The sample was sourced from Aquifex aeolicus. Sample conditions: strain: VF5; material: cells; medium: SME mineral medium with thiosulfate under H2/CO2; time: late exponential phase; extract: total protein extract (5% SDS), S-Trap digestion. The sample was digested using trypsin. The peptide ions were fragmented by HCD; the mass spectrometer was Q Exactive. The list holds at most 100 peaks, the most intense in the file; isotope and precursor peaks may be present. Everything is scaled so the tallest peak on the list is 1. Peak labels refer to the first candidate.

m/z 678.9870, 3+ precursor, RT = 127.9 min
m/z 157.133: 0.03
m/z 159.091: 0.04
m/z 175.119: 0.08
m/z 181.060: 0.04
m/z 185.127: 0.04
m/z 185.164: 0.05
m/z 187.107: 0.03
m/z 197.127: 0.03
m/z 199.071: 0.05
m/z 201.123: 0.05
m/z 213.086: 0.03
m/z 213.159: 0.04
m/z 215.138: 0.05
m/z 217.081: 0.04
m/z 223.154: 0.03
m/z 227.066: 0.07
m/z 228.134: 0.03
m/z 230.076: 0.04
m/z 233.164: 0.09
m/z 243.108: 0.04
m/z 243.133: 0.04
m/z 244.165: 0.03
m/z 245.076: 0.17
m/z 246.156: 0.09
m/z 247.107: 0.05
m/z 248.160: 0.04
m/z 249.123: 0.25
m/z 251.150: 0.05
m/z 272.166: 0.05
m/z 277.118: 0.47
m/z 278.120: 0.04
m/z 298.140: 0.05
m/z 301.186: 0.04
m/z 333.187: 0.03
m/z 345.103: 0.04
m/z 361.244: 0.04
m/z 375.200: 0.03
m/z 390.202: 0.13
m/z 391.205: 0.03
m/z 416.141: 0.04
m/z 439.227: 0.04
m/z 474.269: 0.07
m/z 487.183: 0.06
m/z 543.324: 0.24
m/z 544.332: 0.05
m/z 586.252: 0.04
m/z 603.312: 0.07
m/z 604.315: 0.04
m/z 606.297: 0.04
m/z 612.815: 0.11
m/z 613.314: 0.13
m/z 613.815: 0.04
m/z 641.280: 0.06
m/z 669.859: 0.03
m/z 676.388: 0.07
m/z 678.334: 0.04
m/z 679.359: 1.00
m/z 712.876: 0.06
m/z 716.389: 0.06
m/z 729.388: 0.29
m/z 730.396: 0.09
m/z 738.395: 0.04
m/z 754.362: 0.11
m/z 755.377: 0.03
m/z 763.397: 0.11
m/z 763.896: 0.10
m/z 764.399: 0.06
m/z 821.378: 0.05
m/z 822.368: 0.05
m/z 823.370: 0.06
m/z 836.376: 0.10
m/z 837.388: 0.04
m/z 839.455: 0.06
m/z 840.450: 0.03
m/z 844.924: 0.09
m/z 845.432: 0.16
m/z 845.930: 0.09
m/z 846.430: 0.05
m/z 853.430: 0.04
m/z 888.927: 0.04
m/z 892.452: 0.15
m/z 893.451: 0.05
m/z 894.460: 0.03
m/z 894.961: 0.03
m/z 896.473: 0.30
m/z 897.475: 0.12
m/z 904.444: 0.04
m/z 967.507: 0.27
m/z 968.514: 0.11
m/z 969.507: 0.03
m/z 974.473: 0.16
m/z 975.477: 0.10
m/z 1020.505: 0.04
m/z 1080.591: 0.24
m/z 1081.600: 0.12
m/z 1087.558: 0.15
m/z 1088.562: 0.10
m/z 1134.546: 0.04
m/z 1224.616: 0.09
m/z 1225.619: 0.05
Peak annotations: 175.12 (y1) | 272.17 (y5²⁺) | 333.19 (y3) | 345.10 (b3) | 416.14 (b4) | 543.32 (y5) | 544.33 (y5 13C) | 729.39 (y7) | 730.40 (y7 13C) | 892.45 (y8) | 893.45 (y8 13C) | 894.46 (y8 13C2) | 1020.51 (y9) | 1134.55 (y10)
Leading candidate: DDNAC[Carbamidomethyl]VLLNQYGEPLGTR, 99%
Molecular formula: C85H135N25O31S
Theoretical neutral mass: 2033.9477 Da
Bond coverage: 9 of 17
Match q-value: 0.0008
Organism: Aquifex aeolicus
Observed mass: 2033.939 Da
Order not fixed by the main ion series: D1-N3, C5-L8, G12-E13, P14-L15, G16-T17